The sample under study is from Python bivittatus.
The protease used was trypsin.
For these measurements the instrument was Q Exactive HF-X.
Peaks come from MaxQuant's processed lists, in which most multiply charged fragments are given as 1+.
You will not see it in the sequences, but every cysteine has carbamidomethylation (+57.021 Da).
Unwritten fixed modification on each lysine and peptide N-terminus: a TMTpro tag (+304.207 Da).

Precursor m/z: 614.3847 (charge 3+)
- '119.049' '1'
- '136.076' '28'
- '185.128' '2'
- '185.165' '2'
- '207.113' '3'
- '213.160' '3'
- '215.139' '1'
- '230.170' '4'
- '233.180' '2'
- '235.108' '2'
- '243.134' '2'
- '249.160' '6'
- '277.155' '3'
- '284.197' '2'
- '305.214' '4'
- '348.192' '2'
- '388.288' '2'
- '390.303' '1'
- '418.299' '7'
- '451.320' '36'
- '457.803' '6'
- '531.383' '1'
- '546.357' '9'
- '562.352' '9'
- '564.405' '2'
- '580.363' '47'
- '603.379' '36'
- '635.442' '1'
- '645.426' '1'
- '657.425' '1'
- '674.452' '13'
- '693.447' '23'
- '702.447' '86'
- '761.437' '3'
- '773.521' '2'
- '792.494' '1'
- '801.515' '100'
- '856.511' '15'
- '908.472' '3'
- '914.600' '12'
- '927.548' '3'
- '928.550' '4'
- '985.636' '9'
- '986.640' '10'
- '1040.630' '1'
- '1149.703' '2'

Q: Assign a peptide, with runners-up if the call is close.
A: LQGVVLAYLEK
Reliability: secure
Not ruled out: none

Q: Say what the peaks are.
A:
136.076: imm. Y
185.128: int LA
185.165: int VL-CO
207.113: int AY-CO
213.160: int VL
215.139: int LE-CO
235.108: int AY
243.134: int LE
249.160: int YL-CO
277.155: int YL
284.197: int VLA
305.214: cleaved tag
348.192: int LAY
390.303: a1
418.299: b1
451.320: y1
546.357: b2
562.352: y2-H2O
580.363: y2
603.379: b3
674.452: a4
693.447: y3
702.447: b4
773.521: a5
801.515: b5
856.511: y4
914.600: b6
927.548: y5
985.636: b7
986.640: b7 isotope
1040.630: y6